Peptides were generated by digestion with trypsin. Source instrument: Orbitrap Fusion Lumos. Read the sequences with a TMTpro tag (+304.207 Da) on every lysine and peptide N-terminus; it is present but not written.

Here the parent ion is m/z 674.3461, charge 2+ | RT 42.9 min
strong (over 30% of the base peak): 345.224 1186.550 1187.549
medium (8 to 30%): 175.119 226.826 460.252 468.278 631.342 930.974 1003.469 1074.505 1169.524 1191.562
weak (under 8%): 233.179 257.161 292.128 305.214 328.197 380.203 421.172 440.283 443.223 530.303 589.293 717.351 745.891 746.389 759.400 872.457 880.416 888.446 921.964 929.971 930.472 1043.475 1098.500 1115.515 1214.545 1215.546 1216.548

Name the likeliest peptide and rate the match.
{"YYQEDAVR": 0.99}

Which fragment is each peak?
175.119 y(1) | 257.161 y(2)-NH3 | 305.214 cleaved tag | 328.197 y(3)-NH3 | 345.224 y(3) | 421.172 internal YQE | 440.283 a(1) | 443.223 y(4)-NH3 | 460.252 y(4) | 468.278 b(1) | 589.293 y(5) | 631.342 b(2) | 717.351 y(6) | 759.400 b(3) | 880.416 y(7) | 888.446 b(4) | 1003.469 b(5) | 1074.505 b(6)

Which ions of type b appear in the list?
b1, b2, b3, b4, b5 and b6.

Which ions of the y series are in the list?
y1, y3, y4, y5, y6 and y7.